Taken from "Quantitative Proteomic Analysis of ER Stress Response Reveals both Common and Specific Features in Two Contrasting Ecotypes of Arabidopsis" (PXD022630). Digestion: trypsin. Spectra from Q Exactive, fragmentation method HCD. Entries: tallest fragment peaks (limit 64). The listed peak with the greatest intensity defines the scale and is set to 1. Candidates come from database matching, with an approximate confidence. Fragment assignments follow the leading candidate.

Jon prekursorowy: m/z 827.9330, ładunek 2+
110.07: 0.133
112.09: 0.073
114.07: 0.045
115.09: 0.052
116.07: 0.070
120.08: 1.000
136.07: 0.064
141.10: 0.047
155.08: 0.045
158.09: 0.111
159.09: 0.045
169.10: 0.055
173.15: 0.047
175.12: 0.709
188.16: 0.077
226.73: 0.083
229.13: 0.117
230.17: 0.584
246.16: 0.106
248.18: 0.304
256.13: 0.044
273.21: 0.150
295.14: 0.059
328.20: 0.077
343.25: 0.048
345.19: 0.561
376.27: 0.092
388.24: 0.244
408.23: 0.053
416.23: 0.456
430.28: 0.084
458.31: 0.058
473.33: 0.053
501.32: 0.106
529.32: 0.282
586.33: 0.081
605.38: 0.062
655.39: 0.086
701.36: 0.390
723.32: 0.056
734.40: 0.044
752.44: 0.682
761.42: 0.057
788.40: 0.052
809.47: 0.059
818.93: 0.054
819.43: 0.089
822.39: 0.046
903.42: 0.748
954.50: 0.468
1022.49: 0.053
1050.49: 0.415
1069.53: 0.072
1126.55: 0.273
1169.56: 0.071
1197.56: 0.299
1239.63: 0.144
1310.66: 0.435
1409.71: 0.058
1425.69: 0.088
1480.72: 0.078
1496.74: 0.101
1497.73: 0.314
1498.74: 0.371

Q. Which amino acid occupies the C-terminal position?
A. Arginine, i.e. R.

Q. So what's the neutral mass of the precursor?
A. The neutral mass is 1653.851 Da, from (m/z − 1.00728) × 2.

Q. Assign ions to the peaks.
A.
mz,ion
175.12,y1
246.16,y2
458.31,y4
605.38,y5
752.44,y6
954.50,y8
1069.53,y9
1126.55,y10
1239.63,y11
345.19,b1
416.23,b2
529.32,b3
586.33,b4
701.36,b5
788.40,b6
903.42,b7
1050.49,b8
1197.56,b9
1409.71,b11
158.09,y1-NH3
229.13,y2-NH3
328.20,y3-NH3
388.24,a2
501.32,a3
1022.49,a8
1169.56,a9
818.93,p-H2O++
819.43,p-NH3++
295.14,int. FF
408.23,int. FFL
112.09,imm. R-NH3
120.08,imm. F
230.17,cleaved tag

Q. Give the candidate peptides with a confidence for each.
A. [TMT6plex]-DAIGDSDFFLVAR
Probability correct: 99%

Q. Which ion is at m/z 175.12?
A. The peak at m/z 175.12 belongs to y1, i.e. the last residue (R), charge 1+.

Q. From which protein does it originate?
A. Carboxyvinyl-carboxyphosphonate phosphorylmutase, chloroplastic (At1g77060, O49290), residues 181 to 193.